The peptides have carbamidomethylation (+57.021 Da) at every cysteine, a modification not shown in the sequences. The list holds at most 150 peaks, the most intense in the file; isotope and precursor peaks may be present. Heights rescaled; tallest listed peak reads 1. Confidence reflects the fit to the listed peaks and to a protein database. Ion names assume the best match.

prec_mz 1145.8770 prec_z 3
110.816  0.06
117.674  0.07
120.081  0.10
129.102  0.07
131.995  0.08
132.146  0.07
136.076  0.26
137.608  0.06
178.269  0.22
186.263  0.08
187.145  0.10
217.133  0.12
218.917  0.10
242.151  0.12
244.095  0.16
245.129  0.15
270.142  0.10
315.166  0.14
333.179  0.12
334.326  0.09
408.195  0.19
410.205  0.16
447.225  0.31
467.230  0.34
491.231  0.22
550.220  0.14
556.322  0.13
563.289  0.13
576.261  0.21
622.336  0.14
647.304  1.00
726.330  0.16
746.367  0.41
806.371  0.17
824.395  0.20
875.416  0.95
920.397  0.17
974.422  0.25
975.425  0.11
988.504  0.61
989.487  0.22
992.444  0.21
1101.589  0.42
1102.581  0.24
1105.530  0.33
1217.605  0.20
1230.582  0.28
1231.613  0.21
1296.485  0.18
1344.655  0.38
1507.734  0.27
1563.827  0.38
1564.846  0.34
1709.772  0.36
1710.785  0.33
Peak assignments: 333.179 [y3 +EGK] | 447.225 [y4 +N] | 576.261 [y5 +E] | 647.304 [y6 +A] | 746.367 [y7 +V] | 875.416 [y8 +E] | 988.504 [y9 +I] | 1101.589 [y10 +L] | 1344.655 [y12 +NE] | 1507.734 [y13 +Y] | 1709.772 [y15 +SD] | 550.220 [b5] | 992.444 [b9] | 1105.530 [b10 +L] | 129.102 [y1-H2O] | 315.166 [y3-H2O] | 974.422 [b9-H2O] | 217.133 [int. PF-CO] | 242.151 [int. IQ] | 244.095 [int. NE] | 245.129 [int. PF] | 408.195 [int. PFY] | 120.081 [F immonium] | 136.076 [Y immonium] | 975.425 [b9-H2O+i] | 1710.785 [y15+i]
Best match: ADDTFSNIQLPFYTLSDYNELIEVAENEGK (prob. 90%)
Mods: none | Cleavages seen: 14 of 29 | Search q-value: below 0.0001 | Species: Staphylococcus aureus | Neutral mass: 3434.609 Da | Order taken from the database: A1-F5, S6-Q9, P11-L15, S16-D17, N19-E20, E28-K30

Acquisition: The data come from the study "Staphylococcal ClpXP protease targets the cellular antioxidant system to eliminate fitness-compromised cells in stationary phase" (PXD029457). organism=Staphylococcus aureus. Peptides were generated by digestion with trypsin. The mass spectrometer was Orbitrap Fusion Lumos.